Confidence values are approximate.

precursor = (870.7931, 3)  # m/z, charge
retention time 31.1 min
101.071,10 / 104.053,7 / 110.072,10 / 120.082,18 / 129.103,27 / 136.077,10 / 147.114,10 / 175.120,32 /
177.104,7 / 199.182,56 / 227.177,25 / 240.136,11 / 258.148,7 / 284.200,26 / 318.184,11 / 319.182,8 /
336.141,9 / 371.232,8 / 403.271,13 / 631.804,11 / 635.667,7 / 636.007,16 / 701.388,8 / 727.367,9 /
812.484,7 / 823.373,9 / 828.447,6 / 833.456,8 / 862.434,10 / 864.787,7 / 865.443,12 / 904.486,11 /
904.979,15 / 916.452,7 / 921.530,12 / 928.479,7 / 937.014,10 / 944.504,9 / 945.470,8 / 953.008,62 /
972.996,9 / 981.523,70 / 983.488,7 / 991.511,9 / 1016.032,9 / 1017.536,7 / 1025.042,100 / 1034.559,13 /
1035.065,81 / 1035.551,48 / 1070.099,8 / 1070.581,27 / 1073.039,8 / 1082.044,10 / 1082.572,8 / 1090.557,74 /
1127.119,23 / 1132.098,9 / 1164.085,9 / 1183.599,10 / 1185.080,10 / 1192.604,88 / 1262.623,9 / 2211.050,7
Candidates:
1. IIGFMSGPPNFVVSQDRLEGYKR (highly likely)
Modified residues: none; Precursor mass error: +5.8 ppm; Intensity explained: 57%; Bond coverage: 10 of 22; Organism: Acididesulfobacillus acetoxydans; Precursor neutral mass: 2609.357 Da
Ions assigned: 101.071 -> imm. Q | 104.053 -> imm. M | 120.082 -> imm. F | 136.077 -> imm. Y | 175.120 -> y1 | 199.182 -> a2 | 227.177 -> b2 | 284.200 -> b3 | 318.184 -> internal IGF | 336.141 -> internal GFM | 864.787 -> precursor-H2O³⁺ | 904.486 -> y15²⁺ | 921.530 -> y7 | 944.504 -> y16-NH3²⁺ | 953.008 -> y16²⁺ | 972.996 -> y17-NH3²⁺ | 981.523 -> y17²⁺ | 1016.032 -> y18-H2O²⁺ | 1025.042 -> y18²⁺ | 1073.039 -> b20²⁺ | 1082.044 -> y19-NH3²⁺ | 1090.557 -> y19²⁺ | 1164.085 -> y20²⁺ | 1183.599 -> y21-H2O²⁺ | 1192.604 -> y21²⁺

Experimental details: Sample: Acididesulfobacillus acetoxydans. Sample details: strain: DSM 29876; material: cells; medium: anoxic basal medium with glycerol and yeast extract; time: mid-exponential phase; treatment: nitrate as electron acceptor (20 mM nitrate). Proteins were digested with trypsin. Note that the data were acquired on Orbitrap Exploris 480 with HCD fragmentation.